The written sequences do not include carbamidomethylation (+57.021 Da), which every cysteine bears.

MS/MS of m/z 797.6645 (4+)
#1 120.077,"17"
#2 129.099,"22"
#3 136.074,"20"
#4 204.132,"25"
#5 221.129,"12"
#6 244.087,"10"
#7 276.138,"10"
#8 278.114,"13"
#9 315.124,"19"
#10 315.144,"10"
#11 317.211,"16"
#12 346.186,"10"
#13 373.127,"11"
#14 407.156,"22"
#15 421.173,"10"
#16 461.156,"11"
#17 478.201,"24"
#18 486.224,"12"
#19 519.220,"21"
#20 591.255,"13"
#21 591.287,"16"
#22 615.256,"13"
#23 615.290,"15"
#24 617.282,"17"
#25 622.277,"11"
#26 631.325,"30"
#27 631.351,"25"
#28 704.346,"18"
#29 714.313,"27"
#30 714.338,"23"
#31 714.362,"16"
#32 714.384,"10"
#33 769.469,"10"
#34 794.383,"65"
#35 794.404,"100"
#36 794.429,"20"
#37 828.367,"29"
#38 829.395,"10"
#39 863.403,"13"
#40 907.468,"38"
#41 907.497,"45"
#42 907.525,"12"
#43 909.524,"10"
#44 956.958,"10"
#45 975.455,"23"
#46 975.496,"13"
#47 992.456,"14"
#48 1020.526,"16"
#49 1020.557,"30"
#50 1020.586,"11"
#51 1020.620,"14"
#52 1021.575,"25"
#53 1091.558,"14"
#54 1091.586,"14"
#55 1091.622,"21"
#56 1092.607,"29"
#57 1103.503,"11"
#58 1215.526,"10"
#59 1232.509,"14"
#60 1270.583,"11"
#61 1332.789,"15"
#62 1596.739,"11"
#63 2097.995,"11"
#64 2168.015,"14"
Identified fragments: y2 204.132, y6 631.351, y7 794.404, y8 907.497, y9 1020.586, y10 1091.622, b4 486.224, b6 714.338, b8 975.455, b9 1103.503, b16 2+ 956.958, b17 2+ 992.456, b10-NH3 1215.526, b14-NH3 2+ 863.403, internal-YNE 407.156, internal-QEY 421.173, internal-NFQE 519.220, Y immonium 136.074
Top candidate: NKDQEVNFQEYVTFLGALALIYNEALKG (highly likely, 90%)
Monoisotopic mass: 3186.6237 Da | Backbone bonds with an ion: 12 of 27 | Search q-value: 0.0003 | From protein: Protein S100-A6 (S100A6, P06703) | Residues: 63-90 | Order not shown by the fragments: N1-Q4, E5-V6, N7-F8, E10-G16, N23-L26, K27-G28

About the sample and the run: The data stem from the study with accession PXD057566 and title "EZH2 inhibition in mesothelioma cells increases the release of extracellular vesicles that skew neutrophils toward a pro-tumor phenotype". Sample source (organism): Homo sapiens. Spheroid lysates or extracellular vesicles; trypsin in-solution digestion, C18 SPE desalting. Lysates: micro-LC Halo C18, TripleTOF 5600+, positive mode, DDA/SWATH-DIA. Vesicles: nanoLC C18, Orbitrap Exploris 480 with FAIMS, DIA, DIA-NN. Sample details: strain: MSTO-211H; health: malignant pleural mesothelioma; material: spheroid cell lysate; treatment: EPZ-6438 (tazemetostat); dose: 10 µM; time: 72 h; setting: multicellular spheroids; method: micro-LC C18, TripleTOF 5600+, positive mode. The sample was digested using trypsin.